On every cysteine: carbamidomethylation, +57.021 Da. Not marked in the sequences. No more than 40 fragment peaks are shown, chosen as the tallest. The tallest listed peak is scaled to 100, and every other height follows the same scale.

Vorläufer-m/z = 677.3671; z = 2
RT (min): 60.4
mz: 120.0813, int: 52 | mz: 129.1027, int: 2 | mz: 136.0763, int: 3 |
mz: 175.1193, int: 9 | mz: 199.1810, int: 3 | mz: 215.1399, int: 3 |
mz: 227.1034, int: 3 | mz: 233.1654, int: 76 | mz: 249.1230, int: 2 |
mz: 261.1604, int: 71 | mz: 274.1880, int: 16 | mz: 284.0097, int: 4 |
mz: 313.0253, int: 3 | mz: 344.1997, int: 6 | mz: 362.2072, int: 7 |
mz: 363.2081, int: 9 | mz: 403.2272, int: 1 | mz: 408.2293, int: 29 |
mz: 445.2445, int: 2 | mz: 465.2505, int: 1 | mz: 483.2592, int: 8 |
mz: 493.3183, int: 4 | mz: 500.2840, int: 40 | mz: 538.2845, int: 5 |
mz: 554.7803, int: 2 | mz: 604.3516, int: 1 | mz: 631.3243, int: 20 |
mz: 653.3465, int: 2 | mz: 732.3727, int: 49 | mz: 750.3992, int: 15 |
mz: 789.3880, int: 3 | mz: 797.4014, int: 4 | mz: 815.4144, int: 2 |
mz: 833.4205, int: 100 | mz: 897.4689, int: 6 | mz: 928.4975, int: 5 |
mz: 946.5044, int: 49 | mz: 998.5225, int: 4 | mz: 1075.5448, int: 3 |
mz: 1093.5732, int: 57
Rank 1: FLFLTTMPEVR (secure, 99%)
Molecular formula: C64H100N14O16S
Calculated mass: 1352.7162 Da
Share of listed intensity explained: 89%
Species: Homo sapiens
Measured neutral mass: 1352.720 Da
Explained peaks:
175.1193: y1 +R
274.1880: y2 +V
403.2272: y3 +E
500.2840: y4 +P
631.3243: y5 +M
732.3727: y6 +T
833.4205: y7 +T
946.5044: y8 +L
1093.5732: y9 +F
261.1604: b2 +FL
408.2293: b3 +F
483.2592: y4-NH3
815.4144: y7-H2O
928.4975: y8-H2O
538.2845: y9-H2O²⁺
604.3516: b5-H2O
233.1654: a2
215.1399: internal LT
227.1034: internal PE
344.1997: internal FLT-H2O
362.2072: internal FLT
120.0813: immonium F

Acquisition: Species sampled: Homo sapiens. Fragmentation was carried out by HCD.